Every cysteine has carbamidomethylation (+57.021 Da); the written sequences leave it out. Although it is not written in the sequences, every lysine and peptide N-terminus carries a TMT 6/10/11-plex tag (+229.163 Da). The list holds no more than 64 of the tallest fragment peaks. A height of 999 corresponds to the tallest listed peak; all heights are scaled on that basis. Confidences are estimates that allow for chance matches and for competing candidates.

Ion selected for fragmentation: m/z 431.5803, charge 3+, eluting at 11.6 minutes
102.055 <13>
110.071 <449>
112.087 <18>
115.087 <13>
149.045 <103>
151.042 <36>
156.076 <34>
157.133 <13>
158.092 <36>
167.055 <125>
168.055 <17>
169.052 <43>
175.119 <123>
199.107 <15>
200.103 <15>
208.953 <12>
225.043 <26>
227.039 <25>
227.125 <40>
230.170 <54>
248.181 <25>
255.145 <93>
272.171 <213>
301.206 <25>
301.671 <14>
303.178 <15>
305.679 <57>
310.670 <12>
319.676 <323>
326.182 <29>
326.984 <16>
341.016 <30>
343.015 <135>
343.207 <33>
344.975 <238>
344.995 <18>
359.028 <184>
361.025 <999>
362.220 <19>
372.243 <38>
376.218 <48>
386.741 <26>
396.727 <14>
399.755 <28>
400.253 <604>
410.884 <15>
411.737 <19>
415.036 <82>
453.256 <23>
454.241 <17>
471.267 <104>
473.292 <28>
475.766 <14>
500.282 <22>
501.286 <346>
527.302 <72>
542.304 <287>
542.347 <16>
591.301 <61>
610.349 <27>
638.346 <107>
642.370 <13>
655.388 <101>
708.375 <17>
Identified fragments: 175.119 y1, 272.171 y2, 343.207 y3, 471.267 y4, 542.304 y5, 655.388 y6, 396.727 y7 2+, 301.206 b1, 372.243 b2, 501.286 b3, 638.346 b4, 319.676 b4 2+, 376.218 b5 2+, 411.737 b6 2+, 475.766 b7 2+, 158.092 y1-NH3, 255.145 y2-NH3, 326.182 y3-NH3, 453.256 y4-H2O, 454.241 y4-NH3, 310.670 b4-H2O 2+, 473.292 a3, 610.349 a4, 200.103 internal AQ, 102.055 imm. E, 110.071 imm. H, 112.087 imm. R-NH3, 230.170 tag ion
Possible identities:
- AAEHLAQAPR (0.99)
PTMs: only the fixed ones; Monoisotopic mass: 1291.7200 Da; Precursor mass error: -0.7 ppm; Intensity explained: 45%; Backbone bonds with an ion: 9 of 9; Residues whose order the peaks leave open: none

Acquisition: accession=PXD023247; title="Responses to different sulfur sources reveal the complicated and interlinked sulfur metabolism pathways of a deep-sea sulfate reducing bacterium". The analysed material came from Oceanidesulfovibrio marinus. Protein cleavage by trypsin. Fragmentation: HCD; instrument: Q Exactive Plus.